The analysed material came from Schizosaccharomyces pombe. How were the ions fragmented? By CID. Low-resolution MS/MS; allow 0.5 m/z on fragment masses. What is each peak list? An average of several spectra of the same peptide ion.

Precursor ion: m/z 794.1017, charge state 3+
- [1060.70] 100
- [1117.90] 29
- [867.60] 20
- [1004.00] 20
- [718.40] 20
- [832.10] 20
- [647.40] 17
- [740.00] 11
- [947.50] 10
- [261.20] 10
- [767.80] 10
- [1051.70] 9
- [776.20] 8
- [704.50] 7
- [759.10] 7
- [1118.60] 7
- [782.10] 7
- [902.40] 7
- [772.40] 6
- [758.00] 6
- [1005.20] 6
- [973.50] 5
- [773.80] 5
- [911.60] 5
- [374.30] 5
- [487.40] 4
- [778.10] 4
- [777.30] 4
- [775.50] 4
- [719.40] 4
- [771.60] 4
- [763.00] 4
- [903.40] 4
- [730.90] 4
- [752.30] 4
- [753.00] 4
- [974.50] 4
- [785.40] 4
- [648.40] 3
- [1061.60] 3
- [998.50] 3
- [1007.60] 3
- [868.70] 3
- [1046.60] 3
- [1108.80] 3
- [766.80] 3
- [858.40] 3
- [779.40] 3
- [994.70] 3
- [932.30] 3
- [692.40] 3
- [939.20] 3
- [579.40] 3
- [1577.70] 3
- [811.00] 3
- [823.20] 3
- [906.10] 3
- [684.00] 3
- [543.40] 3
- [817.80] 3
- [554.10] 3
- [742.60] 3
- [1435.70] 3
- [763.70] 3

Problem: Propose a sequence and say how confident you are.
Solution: RPLVIIAEDVDGEALAAC[Carbamidomethyl]ILNK
ID confidence: firm

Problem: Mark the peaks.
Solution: y2 (261.20), y3 (374.30), b5 (579.40), y5 (647.40), y5 iso1 (648.40), b6 (692.40), b13++ (704.50), y6 (718.40), y6 iso1 (719.40), b14-H2O++ (730.90), b14++ (740.00), y7-NH3 (772.40), b16++ (832.10), b17++ (867.60), y8 (902.40), y8 iso1 (903.40), b18++ (947.50), y9 (973.50), y9 iso1 (974.50), b19++ (1004.00), b20-H2O++ (1051.70), b20++ (1060.70), b21++ (1117.90)

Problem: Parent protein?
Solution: Heat shock protein 60, mitochondrial (hsp60, Q09864), residues 276 to 297.